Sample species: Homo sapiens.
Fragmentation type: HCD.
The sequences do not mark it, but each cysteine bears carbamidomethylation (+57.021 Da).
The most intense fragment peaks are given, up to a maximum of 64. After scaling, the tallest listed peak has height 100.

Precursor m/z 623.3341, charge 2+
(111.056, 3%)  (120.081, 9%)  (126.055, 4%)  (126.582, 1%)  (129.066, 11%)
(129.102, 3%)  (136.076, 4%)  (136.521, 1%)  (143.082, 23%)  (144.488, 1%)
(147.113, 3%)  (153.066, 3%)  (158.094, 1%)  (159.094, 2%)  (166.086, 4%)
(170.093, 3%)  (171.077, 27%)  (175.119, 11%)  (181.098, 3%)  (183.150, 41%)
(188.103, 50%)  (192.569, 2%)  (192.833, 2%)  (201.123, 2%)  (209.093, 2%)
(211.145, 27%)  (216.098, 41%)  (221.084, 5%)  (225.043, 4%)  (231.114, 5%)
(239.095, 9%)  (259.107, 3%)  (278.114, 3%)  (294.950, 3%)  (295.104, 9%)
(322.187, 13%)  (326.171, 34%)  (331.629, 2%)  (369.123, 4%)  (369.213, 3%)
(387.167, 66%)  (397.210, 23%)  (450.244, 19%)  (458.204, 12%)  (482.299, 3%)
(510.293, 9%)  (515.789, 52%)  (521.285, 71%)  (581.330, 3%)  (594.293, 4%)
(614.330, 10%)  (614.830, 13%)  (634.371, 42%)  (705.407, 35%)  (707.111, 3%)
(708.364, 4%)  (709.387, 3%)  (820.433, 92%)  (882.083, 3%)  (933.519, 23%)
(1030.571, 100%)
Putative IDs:
* NTPLDAIAQFR (very strong, 99%)
PTMs: none; Elemental formula: C55H88N16O17; Calculated monoisotopic mass: 1244.6513 Da; Error: +1.9 ppm; Matched intensity: 75%; Backbone bonds with an ion: 9 of 10; Source protein: Trafficking protein particle complex subunit 11 (TRAPPC11, Q7Z392); Location: 286-296; Taxon: Homo sapiens; Precursor neutral mass: 1244.654 Da; Order not fixed by the main ion series: N1-T2
Peak assignments: y9 1030.57; y7 820.43; y4 521.29; y9++ 515.79; a2 188.10; y5 634.37; int. PL-CO 183.15; b2 216.10; y6 705.41; int. PLD 326.17; int. PL 211.15; y8 933.52; int. PLDA 397.21; y3 450.24; y2 322.19; p-H2O++ M+1 614.83; y1 175.12; p-H2O++ 614.33; imm F 120.08; int. PLDAI 510.29; b6-H2O 594.29; b7-NH3 708.36; int. PLDAIA 581.33; y1-NH3 158.09